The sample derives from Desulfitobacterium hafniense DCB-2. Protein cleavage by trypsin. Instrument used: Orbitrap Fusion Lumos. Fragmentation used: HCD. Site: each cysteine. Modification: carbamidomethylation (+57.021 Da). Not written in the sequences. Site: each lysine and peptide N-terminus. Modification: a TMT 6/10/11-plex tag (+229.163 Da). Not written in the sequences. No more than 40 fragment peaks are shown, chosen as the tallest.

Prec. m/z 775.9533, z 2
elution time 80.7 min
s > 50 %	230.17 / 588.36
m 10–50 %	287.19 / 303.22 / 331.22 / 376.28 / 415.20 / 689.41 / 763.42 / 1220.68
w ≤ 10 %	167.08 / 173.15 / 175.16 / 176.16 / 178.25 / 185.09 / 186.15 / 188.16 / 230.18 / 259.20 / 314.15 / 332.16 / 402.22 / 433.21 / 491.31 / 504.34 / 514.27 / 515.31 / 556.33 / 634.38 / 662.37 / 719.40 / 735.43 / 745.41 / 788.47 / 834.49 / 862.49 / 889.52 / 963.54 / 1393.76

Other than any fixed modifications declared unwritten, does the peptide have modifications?
No, none to report.

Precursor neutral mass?
It is 1549.892 Da, since (m/z − 1.00728) × 2 gives that value.

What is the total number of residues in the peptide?
Peptide length = 10 residues.

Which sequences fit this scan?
{"TPSFTVTPDK": 0.99}

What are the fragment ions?
int PS-18 167.08
int PS 185.09
cleaved tag 230.17
a1 303.22
int PSF-18 314.15
b1 331.22
int PSF 332.16
y1 376.28
int PSFT 433.21
y2 491.31
b3 515.31
y3 588.36
a4 634.38
b4 662.37
y4 689.41
a5 735.43
b5-18 745.41
b5 763.42
y5 788.47
a6 834.49
b6 862.49
y6 889.52
b7 963.54
y9 1220.68

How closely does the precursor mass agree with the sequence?
The calculated m/z comes out at 775.9452, for an error of +10.5 ppm.

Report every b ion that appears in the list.
b1, b3, b4, b5, b6 and b7.

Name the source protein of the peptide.
DNA primase (dnaG, B8FTY2), residues 47 to 56.

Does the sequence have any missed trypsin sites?
Zero.